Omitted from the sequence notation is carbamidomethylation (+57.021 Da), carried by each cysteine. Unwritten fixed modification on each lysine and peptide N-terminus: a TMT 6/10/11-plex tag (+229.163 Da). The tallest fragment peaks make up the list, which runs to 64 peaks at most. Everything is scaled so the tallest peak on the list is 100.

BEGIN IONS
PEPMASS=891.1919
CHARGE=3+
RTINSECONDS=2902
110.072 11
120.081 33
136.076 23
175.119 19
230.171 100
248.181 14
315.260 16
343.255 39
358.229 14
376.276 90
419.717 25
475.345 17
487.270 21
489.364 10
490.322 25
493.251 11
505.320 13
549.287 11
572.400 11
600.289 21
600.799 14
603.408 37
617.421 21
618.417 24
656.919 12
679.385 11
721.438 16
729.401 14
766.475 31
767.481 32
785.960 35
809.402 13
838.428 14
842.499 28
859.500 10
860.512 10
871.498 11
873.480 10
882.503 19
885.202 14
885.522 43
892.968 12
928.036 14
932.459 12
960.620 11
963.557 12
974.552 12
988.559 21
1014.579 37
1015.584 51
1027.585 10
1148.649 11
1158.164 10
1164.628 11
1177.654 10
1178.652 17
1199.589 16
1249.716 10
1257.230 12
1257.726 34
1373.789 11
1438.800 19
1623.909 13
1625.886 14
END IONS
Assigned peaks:
- 376.276: y1
- 505.320: y2
- 988.559: y7
- 358.229: b1
- 487.270: b2
- 729.401: b4
- 656.919: b7(2+)
- 721.438: b8(2+)
- 785.960: b9(2+)
- 928.036: b12(2+)
- 963.557: b13(2+)
- 1027.585: b14(2+)
- 1148.649: b16(2+)
- 885.522: precursor-NH3(3+)
- 230.171: tag ion
First choice: QEIEILKEEIGNAQLEK (confidence 99%)
Modifications: only the fixed ones | Theoretical neutral mass: 2670.5412 Da | Mass error: +4.7 ppm | Intensity explained: 32% | Bonds covered: 12 of 16 | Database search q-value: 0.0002 | From protein: Kinectin 1 (Ktn1, A0A8I6A4W2) | Taxon: Rattus norvegicus | Residues the ladder does not order: I3-E4, I5-K7, G11-N12

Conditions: Organism(s): Rattus norvegicus. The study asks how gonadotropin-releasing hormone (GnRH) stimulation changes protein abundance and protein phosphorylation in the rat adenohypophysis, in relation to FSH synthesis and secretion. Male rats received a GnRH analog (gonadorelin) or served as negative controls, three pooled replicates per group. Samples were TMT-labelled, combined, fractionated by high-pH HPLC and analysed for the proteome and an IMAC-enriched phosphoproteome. Recorded for this sample: material: adenohypophysis; multiplexed conditions: negative control and GnRH (gonadorelin) treated. The sample was digested using trypsin. Precursors were fragmented using HCD; instrument: Q Exactive HF.